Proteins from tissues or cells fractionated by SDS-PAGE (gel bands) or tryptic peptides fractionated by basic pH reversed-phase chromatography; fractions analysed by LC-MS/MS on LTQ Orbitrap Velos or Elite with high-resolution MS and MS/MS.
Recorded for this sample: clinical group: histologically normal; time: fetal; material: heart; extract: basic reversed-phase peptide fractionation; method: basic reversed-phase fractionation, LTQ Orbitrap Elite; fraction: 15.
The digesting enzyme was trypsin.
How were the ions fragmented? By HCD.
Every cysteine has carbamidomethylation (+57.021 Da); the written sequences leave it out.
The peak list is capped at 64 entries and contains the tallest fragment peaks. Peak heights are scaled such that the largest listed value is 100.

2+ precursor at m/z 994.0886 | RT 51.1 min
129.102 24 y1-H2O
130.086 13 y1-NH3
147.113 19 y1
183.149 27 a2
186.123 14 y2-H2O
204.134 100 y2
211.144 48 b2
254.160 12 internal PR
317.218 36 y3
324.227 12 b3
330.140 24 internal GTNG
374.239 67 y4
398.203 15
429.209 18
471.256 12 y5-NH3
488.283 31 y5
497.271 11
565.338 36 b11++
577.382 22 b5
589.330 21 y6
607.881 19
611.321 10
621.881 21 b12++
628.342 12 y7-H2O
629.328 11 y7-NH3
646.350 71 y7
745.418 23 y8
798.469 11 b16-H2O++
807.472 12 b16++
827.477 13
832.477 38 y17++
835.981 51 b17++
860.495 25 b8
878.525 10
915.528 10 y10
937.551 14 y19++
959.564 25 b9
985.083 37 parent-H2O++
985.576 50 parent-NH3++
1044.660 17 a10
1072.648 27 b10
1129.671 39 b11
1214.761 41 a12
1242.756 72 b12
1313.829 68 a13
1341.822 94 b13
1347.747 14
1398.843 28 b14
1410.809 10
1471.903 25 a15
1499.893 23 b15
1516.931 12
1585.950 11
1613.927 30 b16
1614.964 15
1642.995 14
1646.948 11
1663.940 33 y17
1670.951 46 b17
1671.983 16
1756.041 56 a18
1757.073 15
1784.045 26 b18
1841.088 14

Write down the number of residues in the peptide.
It contains 20 residues.

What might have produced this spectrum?
- LPIPRPGEVLGLVGTNGIGK: 0.99